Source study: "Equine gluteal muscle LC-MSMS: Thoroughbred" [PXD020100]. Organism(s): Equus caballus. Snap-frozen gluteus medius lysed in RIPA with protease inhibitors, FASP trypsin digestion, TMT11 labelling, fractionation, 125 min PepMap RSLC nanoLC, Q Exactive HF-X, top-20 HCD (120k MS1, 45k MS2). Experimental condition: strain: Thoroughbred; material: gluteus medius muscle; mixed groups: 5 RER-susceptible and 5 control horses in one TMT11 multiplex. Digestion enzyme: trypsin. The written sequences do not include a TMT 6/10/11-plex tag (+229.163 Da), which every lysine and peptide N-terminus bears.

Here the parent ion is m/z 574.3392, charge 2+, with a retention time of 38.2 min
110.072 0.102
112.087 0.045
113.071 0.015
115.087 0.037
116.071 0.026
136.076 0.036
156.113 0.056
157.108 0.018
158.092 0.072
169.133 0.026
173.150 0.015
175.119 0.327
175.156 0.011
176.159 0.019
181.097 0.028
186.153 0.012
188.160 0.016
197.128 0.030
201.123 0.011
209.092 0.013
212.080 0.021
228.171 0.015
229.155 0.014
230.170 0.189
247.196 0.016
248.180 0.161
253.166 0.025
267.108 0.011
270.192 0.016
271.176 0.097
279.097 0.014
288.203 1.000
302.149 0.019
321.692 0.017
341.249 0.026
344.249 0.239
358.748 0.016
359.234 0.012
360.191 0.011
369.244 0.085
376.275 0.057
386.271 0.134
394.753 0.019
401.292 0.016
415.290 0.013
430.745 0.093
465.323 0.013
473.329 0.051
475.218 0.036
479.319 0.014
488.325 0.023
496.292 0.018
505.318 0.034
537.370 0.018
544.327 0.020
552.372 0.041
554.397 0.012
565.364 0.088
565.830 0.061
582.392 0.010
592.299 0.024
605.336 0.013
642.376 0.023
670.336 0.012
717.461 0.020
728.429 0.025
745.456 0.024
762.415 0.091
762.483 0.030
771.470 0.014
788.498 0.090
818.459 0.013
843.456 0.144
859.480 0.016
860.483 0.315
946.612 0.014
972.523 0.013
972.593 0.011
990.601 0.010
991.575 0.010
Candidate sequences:
  RPVYDLR | 0.98
Modifications: only the fixed ones
Molecular formula: C49[13C]4H87N14[15N]O13
Precursor mass error: -6.4 ppm
Intensity explained: 64%
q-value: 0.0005
Protein: Titin (TTN, A0A5F5PKC5)
Position in protein: 26925-26931
Taxon: Equus caballus
Observed mass: 1146.664 Da
Ion assignments:
  175.119 y1
  288.203 y2
  762.415 y6
  386.271 b1
  582.392 b3
  745.456 b4
  860.483 b5
  430.745 b5^2+
  157.108 y1-H2O
  158.092 y1-NH3
  270.192 y2-H2O
  271.176 y2-NH3
  565.364 b3-NH3
  728.429 b4-NH3
  843.456 b5-NH3
  554.397 a3
  717.461 a4
  565.830 prec-NH3^2+
  169.133 PV-CO internal
  197.128 PV internal
  279.097 YD internal
  360.191 PVY internal
  475.218 PVYD internal
  112.087 immonium R-NH3
  136.076 immonium Y
  230.170 tag ion